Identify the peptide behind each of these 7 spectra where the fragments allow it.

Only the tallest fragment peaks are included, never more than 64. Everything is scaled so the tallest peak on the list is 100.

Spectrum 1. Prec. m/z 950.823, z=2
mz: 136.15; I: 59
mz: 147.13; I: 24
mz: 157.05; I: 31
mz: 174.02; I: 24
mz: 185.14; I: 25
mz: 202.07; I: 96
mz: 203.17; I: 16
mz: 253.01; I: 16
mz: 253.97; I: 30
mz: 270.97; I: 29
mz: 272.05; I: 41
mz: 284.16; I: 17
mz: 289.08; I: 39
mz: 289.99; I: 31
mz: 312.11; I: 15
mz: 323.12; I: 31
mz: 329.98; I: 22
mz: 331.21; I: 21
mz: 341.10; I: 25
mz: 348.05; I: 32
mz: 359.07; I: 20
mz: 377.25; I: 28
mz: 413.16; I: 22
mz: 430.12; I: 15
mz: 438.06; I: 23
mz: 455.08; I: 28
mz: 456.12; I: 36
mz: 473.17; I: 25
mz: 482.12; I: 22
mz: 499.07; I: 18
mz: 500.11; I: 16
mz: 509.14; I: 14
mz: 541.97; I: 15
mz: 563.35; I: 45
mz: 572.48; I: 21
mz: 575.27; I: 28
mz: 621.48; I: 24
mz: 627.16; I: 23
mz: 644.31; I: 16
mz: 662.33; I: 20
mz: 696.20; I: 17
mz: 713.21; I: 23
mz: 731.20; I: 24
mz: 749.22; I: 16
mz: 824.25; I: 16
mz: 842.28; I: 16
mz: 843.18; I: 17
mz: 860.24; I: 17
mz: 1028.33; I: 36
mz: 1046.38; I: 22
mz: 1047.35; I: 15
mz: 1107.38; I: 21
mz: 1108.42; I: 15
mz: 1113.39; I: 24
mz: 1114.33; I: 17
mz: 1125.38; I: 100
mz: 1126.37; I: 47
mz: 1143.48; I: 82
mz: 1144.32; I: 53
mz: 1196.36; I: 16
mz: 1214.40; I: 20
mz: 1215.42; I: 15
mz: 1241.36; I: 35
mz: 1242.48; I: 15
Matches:
  SNSSDAPGEES[Phospho]SS[Phospho]ETEK 30%
  SNSS[Phospho]DAPGEESSS[Phospho]ETEK 20%
  SNSSDAPGEES[Phospho]S[Phospho]SETEK 15%
  SNSS[Phospho]DAPGEESS[Phospho]SETEK 10%
  other 25%
The fragments leave the site open.
Matched peaks, assuming the first: 147.13 y1, 174.02 a2, 185.14 b2-NH3, 202.07 b2, 270.97 b3-H2O, 272.05 b3-NH3, 289.08 b3, 348.05 a4, 359.07 b4-NH3, 377.25 y3, 473.17 b5-H2O, 575.27 y5-H3PO4, 662.33 y6-H3PO4, 1241.36 y11-H3PO4

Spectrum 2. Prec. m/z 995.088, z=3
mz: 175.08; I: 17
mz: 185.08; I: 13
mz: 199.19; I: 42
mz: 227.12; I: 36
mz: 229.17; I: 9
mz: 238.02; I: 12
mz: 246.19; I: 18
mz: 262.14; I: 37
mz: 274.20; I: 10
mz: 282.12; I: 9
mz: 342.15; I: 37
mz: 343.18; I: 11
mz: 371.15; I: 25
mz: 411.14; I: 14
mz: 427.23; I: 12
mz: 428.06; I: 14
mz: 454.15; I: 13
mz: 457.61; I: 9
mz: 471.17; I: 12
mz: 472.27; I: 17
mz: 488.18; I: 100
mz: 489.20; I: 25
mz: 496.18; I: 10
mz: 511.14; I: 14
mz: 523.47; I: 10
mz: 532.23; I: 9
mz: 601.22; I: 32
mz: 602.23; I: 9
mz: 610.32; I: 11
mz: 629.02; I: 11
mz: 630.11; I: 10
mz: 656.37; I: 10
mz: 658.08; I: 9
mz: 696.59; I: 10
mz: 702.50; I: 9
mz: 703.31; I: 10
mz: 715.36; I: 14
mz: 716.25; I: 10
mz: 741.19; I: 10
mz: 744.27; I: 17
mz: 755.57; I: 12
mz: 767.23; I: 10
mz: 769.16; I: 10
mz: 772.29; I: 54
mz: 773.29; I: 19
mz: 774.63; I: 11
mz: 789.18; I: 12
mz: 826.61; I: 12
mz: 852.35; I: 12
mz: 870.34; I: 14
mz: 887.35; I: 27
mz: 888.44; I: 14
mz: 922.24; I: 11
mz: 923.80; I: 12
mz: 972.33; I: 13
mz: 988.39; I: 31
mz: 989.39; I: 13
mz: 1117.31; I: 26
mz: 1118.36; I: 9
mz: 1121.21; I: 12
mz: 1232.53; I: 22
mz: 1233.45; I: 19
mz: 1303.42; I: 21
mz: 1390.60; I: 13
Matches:
  LLDLS[Phospho]DSTSVAS[Phospho]FPSADETDGNLPESR 30%
  LLDLSDS[Phospho]TSVAS[Phospho]FPSADETDGNLPESR 25%
  LLDLSDSTS[Phospho]VAS[Phospho]FPSADETDGNLPESR 10%
  LLDLS[Phospho]DS[Phospho]TSVASFPSADETDGNLPESR 10%
  other 25%
The fragments leave the site open.
Matched peaks, assuming the first: 175.08 y1, 199.19 a2, 227.12 b2, 262.14 y2, 342.15 b3, 427.23 a4, 471.17 y4-NH3, 488.18 y4, 489.20 y4 M+1, 601.22 y5, 602.23 y5 M+1, 715.36 y6, 744.27 y14^2+, 772.29 y7, 773.29 y7 M+1, 852.35 y16-H3PO4^2+, 870.34 y8-NH3, 887.35 y8, 888.44 y8 M+1, 988.39 y9, 989.39 y9 M+1, 1117.31 y10, 1118.36 y10 M+1, 1232.53 y11, 1233.45 y11 M+1, 1303.42 y12, 1390.60 y13

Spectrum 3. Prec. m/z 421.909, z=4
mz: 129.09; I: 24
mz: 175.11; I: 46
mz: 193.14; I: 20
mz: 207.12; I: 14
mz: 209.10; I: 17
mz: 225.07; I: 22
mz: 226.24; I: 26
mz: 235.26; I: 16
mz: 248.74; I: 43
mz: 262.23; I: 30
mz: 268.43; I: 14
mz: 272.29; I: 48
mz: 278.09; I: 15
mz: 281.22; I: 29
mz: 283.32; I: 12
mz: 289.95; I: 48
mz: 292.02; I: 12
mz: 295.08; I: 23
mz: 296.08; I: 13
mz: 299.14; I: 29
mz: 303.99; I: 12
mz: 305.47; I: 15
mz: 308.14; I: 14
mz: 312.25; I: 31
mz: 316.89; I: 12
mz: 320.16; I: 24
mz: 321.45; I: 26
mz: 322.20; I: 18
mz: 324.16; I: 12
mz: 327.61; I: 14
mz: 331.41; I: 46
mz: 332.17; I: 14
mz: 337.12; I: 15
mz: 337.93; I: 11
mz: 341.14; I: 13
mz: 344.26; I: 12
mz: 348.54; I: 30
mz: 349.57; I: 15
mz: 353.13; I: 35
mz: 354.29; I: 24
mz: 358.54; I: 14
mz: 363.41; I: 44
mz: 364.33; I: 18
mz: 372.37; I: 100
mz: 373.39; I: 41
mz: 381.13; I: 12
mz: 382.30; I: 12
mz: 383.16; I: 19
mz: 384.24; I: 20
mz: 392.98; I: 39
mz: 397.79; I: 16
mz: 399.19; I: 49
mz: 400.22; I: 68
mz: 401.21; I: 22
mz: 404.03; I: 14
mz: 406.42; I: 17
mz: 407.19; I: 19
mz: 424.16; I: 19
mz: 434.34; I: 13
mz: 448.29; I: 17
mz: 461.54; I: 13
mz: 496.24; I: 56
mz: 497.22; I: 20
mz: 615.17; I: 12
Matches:
  RDKS[Phospho]HS[Phospho]HT[Phospho]PSHR 99%
Matched intensity: 30%; Cleavages seen: 6 of 11; From protein: Serine/arginine repetitive matrix protein 2 (Srrm2, Q8BTI8); Taxon: Mus musculus
Matched peaks: 129.09 a1, 175.11 y1, 235.26 b4-H3PO4^2+, 248.74 y4^2+, 272.29 y6^3+ or b2, 312.25 y2, 353.13 b5^2+, 383.16 b3-NH3, 399.19 y3, 400.22 b3, 401.21 b3 M+1, 496.24 y4, 497.22 y4 M+1

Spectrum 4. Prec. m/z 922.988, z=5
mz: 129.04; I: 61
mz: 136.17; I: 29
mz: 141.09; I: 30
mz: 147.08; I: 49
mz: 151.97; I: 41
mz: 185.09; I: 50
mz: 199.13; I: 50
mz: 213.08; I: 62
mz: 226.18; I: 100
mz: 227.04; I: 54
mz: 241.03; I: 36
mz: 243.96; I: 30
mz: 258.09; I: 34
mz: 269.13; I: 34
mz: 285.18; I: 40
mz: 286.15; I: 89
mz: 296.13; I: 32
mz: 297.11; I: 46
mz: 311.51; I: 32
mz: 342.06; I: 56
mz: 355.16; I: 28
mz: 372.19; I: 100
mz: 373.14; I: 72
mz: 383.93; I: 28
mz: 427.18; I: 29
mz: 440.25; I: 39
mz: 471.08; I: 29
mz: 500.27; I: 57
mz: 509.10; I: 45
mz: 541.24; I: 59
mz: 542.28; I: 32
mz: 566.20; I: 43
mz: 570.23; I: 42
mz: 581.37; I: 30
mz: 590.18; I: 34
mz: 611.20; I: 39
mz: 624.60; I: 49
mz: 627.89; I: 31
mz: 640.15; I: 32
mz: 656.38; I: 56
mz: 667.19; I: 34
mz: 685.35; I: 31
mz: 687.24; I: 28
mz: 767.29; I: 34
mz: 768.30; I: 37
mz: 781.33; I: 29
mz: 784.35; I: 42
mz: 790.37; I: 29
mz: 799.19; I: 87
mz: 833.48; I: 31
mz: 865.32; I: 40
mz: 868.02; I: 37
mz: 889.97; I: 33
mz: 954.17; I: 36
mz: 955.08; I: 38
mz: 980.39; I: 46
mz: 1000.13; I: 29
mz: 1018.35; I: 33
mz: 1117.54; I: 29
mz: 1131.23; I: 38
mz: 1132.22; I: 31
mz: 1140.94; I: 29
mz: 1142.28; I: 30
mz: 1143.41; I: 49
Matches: unidentified

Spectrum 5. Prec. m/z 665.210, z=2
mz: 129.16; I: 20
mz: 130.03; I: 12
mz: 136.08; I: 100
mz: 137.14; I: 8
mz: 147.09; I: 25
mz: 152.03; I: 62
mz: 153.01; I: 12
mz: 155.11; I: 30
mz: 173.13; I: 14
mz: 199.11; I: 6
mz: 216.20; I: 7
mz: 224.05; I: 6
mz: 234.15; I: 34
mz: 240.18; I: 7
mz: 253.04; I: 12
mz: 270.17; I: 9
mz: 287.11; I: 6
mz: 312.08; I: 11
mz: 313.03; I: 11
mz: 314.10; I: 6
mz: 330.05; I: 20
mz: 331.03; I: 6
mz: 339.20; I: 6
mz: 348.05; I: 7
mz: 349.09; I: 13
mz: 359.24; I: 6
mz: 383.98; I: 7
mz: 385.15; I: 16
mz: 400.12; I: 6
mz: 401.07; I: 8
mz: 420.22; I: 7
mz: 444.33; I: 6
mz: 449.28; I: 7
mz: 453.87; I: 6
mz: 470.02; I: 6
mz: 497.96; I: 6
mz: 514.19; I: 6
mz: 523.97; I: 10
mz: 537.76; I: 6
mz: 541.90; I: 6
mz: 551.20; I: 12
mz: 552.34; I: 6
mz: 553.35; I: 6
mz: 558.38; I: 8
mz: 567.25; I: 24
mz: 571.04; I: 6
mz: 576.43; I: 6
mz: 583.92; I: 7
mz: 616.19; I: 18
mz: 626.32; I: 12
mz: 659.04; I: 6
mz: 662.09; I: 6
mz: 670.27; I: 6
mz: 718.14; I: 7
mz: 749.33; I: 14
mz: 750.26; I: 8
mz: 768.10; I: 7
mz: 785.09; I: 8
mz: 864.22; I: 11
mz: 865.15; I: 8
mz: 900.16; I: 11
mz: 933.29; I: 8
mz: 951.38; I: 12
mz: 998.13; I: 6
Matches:
  S[Phospho]LSDS[Phospho]ESDDSK 80%
  SLS[Phospho]DS[Phospho]ESDDSK 15%
The fragments leave the site open.
From protein: Chromobox protein homolog 3 (Cbx3, P23198); Taxon: Mus musculus
Matched peaks, assuming the first: 129.16 y1-H2O, 147.09 y1, 216.20 y2-H2O, 234.15 y2, 253.04 a2, 270.17 b3-H3PO4, 349.09 y3, 385.15 b4-H3PO4, 551.20 y5, 616.19 prec-H3PO4^2+, 749.33 y7-H3PO4, 750.26 y7-H3PO4 M+1, 768.10 b7-H3PO4, 864.22 y8-H3PO4, 951.38 y9-H3PO4, 998.13 b9-H3PO4

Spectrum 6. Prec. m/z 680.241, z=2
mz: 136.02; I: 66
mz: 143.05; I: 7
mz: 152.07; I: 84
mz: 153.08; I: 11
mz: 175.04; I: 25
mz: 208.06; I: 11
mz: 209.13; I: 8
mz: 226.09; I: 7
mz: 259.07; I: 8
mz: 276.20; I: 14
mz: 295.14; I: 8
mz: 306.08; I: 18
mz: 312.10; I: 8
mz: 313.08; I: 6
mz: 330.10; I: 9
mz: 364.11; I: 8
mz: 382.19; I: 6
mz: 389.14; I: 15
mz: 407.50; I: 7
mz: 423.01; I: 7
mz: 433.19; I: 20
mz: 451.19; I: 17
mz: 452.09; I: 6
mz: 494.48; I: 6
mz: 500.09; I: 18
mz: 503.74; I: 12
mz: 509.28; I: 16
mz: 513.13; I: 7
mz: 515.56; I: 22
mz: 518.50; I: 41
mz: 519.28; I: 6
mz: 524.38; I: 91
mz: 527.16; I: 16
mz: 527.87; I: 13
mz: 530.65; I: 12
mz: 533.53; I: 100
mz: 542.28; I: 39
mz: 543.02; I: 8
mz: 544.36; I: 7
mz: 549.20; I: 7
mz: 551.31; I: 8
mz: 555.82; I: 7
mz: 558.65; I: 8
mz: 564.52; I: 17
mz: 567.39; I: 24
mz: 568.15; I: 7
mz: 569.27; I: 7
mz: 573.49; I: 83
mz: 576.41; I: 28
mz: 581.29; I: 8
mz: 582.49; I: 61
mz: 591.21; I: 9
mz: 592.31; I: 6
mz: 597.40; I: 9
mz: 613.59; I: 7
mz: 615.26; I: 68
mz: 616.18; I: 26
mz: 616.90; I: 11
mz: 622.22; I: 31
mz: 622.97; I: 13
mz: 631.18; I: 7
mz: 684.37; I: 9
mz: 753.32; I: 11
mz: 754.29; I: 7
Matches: unknown

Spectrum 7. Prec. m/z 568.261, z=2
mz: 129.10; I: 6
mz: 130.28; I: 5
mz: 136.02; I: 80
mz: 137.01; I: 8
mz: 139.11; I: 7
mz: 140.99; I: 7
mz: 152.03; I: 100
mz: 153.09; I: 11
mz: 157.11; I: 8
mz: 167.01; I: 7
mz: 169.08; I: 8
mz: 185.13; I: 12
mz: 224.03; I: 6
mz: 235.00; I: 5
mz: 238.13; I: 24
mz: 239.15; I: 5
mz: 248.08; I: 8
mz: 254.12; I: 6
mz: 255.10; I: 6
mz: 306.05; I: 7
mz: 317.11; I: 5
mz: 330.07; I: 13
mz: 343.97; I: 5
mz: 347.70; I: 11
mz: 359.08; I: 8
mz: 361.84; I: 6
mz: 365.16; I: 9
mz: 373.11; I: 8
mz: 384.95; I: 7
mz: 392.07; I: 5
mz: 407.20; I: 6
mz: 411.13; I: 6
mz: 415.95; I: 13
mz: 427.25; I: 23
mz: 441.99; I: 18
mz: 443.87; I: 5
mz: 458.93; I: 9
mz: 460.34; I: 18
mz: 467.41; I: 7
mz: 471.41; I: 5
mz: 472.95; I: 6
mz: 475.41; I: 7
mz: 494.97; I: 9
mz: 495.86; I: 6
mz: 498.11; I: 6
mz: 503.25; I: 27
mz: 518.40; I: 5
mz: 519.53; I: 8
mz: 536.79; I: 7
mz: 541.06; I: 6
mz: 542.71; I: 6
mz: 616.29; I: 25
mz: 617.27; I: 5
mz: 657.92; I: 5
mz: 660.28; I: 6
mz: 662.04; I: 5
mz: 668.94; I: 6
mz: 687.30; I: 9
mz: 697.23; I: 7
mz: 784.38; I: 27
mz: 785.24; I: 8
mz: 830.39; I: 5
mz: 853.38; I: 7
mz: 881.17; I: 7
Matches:
  SPS[Phospho]PALSGSPR 95%
Matched intensity: 24%; Cleavages seen: 6 of 10; From protein: Killer cell lectin-like receptor subfamily G member 2 (Klrg2, Q3UM83); Taxon: Mus musculus
Matched peaks: 167.01 b2-H2O, 185.13 b2, 255.10 y2-NH3, 359.08 y3, 427.25 y9-H3PO4^2+, 503.25 y5, 519.53 prec-H3PO4^2+, 616.29 y6, 617.27 y6 M+1, 687.30 y7, 784.38 y8, 785.24 y8 M+1, 853.38 y9-H3PO4

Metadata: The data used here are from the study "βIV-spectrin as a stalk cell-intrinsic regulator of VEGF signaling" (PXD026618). The sample is from Mus musculus. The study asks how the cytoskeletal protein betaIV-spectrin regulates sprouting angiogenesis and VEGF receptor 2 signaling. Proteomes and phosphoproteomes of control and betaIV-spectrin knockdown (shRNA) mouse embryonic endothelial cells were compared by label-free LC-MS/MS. What were the spectra measured on? Orbitrap Fusion Lumos. The fragment scans are low resolution (about ±0.5 m/z).